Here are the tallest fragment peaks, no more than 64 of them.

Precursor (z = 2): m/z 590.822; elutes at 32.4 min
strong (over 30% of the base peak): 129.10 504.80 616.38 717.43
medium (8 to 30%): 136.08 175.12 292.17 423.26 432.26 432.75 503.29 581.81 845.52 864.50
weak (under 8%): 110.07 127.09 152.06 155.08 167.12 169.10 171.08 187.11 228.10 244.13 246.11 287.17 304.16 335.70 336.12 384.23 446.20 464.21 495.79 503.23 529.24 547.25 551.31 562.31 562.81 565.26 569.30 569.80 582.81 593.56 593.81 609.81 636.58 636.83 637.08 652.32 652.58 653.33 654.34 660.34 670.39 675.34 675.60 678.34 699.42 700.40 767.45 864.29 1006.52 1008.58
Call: GDYKTIAKER 0.99
Modified residues: none
Elemental formula: C51H85N15O17
Theoretical neutral mass: 1179.6248 Da
Backbone bonds with an ion: 9 of 9
Source protein: Endophilin-B1 (SH3GLB1, Q9Y371)
Neutral mass: 1179.629 Da
Residues whose order the peaks leave open: none
Fragment matches: 136.08 is imm(Y) | 175.12 is y1 | 292.17 is YK internal | 304.16 is y2 | 336.12 is b3 | 423.26 is y7(2+) | 432.26 is y3 | 446.20 is b4-H2O | 464.21 is b4 | 495.79 is y8-H2O(2+) | 503.29 is y4 | 504.80 is y8(2+) | 547.25 is b5-H2O | 562.31 is y9(2+) | 562.81 is y9(2+) 13C | 565.26 is b5 | 581.81 is p-H2O(2+) | 616.38 is y5 | 660.34 is b6-H2O | 678.34 is b6 | 699.42 is y6-H2O | 700.40 is y6-NH3 | 717.43 is y6 | 845.52 is y7 | 1006.52 is b9 | 1008.58 is y8

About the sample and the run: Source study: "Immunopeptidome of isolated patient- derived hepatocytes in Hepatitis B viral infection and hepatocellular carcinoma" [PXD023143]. The sample under study is from Homo sapiens. Sample conditions: extract: HLA-I bound peptides (immunoprecipitation). The experiment did not involve protease digestion of the sample. Instrument: Orbitrap Fusion Lumos; fragmentation: HCD.